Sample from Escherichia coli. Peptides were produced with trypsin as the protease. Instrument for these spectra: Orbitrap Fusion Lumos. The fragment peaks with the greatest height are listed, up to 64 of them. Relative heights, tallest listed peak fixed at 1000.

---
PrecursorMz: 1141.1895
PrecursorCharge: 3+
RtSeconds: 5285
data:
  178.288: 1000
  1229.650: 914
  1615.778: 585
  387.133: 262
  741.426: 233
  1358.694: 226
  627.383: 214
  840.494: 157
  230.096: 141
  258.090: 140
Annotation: 627.383 = y5, 741.426 = y6, 840.494 = y7, 1229.650 = y10, 1358.694 = y11, 1615.778 = y13, 230.096 = internal-PC(cam)-CO, 258.090 = internal-PC(cam), 387.133 = internal-PC(cam)E
Peptide call: NDLSYAGNFLNMMFSTPC(cam)EPYEVNPILER
Conf.: toss-up
Next best: n/a